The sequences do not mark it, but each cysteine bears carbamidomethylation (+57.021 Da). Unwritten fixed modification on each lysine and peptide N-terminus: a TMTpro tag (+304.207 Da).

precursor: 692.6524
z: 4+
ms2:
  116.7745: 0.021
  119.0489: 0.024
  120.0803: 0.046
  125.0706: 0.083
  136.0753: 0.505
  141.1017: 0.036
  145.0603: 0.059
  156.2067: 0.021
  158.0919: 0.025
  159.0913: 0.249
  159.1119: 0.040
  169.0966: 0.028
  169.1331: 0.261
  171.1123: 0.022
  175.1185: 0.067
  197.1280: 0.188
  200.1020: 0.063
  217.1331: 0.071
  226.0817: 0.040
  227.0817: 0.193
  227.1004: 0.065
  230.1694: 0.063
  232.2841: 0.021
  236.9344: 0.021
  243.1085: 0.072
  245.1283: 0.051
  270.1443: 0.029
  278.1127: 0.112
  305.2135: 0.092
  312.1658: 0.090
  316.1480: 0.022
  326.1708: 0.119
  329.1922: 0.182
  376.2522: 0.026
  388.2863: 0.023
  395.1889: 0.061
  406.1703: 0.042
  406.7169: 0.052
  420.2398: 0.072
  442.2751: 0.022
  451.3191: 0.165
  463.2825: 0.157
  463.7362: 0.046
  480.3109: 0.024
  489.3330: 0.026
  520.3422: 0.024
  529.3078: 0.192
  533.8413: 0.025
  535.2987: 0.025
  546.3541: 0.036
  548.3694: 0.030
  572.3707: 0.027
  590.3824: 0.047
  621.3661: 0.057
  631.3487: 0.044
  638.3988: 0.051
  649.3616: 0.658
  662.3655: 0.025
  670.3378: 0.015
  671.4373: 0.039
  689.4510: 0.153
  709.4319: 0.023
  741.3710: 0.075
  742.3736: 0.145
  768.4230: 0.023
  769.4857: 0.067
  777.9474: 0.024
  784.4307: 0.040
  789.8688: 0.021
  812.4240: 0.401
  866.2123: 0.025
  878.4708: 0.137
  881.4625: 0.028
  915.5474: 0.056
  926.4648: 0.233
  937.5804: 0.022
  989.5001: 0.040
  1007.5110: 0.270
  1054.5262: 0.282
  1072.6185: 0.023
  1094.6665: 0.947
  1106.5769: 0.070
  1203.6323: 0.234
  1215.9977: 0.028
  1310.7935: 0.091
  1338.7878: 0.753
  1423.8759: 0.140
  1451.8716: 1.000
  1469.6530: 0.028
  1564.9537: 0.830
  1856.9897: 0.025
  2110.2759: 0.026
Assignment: DLEKPFLLPVESVYSIPGR
Certainty: confident
Other possibilities: none
PTMs: only the fixed ones
Monoisotopic mass: 2766.5817 Da
Error: -0.4 ppm
Explained intensity: 58%
Neutral mass: 2766.580 Da
Order not shown by the fragments: L2-E3, P5-F6, S12-Y14, P17-G18
Identified fragments: F immonium 120.0803, Y immonium 136.0753, y1-NH3 158.0919, int. PV-CO 169.1331, y1 175.1185, int. PV 197.1280, int. PF-CO 217.1331, int. PF 245.1283, cleaved tag 305.2135, y3-NH3 312.1658, int. VES 316.1480, int. PVE 326.1708, y3 329.1922, b1 420.2398, y4 442.2751, y5 529.3078, b3 662.3655, y8 878.4708, y9-H2O 989.5001, y9 1007.5110, b4 1094.6665, y10 1106.5769, y11 1203.6323, a6 1310.7935, b6 1338.7878, a7 1423.8759, b7 1451.8716, b8 1564.9537

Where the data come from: The sample was prepared from Rattus norvegicus. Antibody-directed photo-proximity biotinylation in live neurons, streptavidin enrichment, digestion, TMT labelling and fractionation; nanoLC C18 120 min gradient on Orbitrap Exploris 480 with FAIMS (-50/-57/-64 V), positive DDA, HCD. Sample conditions: material: primary neurons. Cleavage enzyme: trypsin. Tandem mass spectra were obtained on Orbitrap Exploris 480. Note that fragments of known charge are reported as if singly charged.